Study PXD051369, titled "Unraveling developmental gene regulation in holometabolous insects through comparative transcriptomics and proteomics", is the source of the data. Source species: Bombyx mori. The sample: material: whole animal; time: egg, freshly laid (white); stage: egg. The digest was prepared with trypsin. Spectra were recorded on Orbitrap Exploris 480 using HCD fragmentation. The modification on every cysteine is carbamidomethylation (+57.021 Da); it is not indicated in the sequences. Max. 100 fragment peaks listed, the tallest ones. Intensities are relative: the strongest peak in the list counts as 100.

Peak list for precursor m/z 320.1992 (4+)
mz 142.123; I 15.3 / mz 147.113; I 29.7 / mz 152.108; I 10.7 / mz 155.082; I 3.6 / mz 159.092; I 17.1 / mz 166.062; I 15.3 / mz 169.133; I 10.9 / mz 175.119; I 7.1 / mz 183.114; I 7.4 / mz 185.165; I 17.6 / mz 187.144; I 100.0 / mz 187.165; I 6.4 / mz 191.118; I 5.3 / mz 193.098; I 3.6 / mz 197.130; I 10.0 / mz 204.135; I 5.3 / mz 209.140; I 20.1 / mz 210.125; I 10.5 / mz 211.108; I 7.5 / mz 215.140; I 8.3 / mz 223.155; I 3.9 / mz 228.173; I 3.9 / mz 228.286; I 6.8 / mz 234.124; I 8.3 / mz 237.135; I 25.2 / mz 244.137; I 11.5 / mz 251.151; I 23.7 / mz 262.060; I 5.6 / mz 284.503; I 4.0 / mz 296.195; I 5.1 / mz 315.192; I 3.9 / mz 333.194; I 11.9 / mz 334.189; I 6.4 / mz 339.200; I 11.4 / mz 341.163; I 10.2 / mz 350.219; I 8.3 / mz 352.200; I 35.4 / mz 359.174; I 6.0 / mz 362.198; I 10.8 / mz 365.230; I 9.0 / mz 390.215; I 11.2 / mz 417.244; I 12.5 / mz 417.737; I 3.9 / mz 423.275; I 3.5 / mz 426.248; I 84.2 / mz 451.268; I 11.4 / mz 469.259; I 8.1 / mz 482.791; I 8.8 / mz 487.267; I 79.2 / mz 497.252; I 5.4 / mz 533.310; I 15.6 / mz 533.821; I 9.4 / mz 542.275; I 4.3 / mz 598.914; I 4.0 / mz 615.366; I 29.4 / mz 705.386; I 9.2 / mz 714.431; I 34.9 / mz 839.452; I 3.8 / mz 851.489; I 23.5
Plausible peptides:
- VLTIHVKPGWK (99%)
Modified residues: none; Formula: C62H100N16O13; Calculated mass: 1276.7656 Da; Intensity explained: 76%; Backbone bonds with an ion: 9 of 10; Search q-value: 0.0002; Measured neutral mass: 1276.768 Da
Matched peaks: y1 = 147.113; PG internal = 155.082; immonium W = 159.092; a2 = 185.165; LT-CO internal = 187.144; LT-H2O internal = 197.130; HV-CO internal = 209.140; LT internal = 215.140; IH-CO internal = 223.155; VK internal = 228.173; HV internal = 237.135; y4 2+ = 244.137; IH internal = 251.151; y7 3+ = 284.503; b3-H2O = 296.195; y2 = 333.194; TIH-H2O internal = 334.189; PGW internal = 341.163; IHV internal = 350.219; TIH internal = 352.200; HVK internal = 365.230; y3 = 390.215; y7-NH3 2+ = 417.737; y7 2+ = 426.248; TIHV internal = 451.268; y4-H2O = 469.259; y8 2+ = 482.791; y4 = 487.267; y9 2+ = 533.310; y5 = 615.366; y6 = 714.431; y7 = 851.489